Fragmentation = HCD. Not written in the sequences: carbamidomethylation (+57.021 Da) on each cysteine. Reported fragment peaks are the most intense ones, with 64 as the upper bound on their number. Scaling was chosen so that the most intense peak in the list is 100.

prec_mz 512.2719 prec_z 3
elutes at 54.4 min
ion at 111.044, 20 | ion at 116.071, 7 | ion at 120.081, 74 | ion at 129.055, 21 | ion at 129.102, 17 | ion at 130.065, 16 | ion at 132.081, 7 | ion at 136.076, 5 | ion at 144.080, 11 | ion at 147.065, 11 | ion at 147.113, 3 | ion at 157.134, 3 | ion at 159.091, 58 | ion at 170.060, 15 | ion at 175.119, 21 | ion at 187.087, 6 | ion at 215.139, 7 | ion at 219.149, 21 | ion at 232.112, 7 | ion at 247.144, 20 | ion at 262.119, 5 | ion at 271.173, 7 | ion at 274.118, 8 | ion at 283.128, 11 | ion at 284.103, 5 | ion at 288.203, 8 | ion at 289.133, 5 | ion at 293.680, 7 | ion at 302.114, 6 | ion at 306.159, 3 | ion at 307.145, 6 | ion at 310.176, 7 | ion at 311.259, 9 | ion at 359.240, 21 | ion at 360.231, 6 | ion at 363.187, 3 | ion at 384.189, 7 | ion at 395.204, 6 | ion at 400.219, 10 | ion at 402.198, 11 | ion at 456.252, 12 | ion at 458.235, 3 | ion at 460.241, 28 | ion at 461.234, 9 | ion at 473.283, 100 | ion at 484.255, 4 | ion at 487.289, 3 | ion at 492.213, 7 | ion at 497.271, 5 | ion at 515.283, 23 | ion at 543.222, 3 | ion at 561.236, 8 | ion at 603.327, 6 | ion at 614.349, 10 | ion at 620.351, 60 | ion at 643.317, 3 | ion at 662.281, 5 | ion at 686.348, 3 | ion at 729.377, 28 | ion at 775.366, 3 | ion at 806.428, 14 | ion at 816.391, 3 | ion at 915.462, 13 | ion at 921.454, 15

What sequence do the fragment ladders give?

A precursor at m/z 512.2719 with charge 3+ means a neutral mass of 1533.794 Da.

y fragments, read from the C-terminus, starting with one water and one proton (19.018):
y1 175.119: +156.101 = R
y2 288.203: +113.084 = L/I
y3 359.240: +71.037 = A
y4 473.283: +114.043 = N
y5 620.351: +147.068 = F
y6 806.428: +186.077 = W
y7 921.454: +115.026 = D
How far from the last y ion to MH+? 613.35 = a stretch that the mass alone does not identify

b-ion series, N-terminus onward, starting at 1.007 (a proton):
b? 402.198: +401.191 = a stretch that the mass alone does not identify
b? 515.283: +113.085 = L/I
b? 614.349: +99.066 = V
b? 729.377: +115.028 = D
b? 915.462: +186.085 = W

The steps fix [gap 401.191]LVDWFNALR, where a mass stands for residues that they leave open. Any L could be I.

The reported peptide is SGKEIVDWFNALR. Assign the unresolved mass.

- SGKE: calculated 401.191, observed 401.191
The whole peptide comes to 1533.794 Da, against 1533.794 measured.

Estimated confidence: very strong
Peak annotations: 120.081 is Imm-F | 159.091 is Imm-W | 175.119 is y1 | 262.119 is FN internal | 271.173 is y2-NH3 | 274.118 is DW-CO internal | 288.203 is y2 | 302.114 is DW internal | 359.240 is y3 | 384.189 is b4-H2O | 395.204 is y6-NH3++ | 402.198 is b4 | 456.252 is y4-NH3 | 458.235 is b8++ | 461.234 is y7++ | 473.283 is y4 | 487.289 is a5 | 497.271 is b5-H2O | 515.283 is b5 | 603.327 is y5-NH3 | 614.349 is b6 | 620.351 is y5 | 729.377 is b7 | 806.428 is y6 | 915.462 is b8 | 921.454 is y7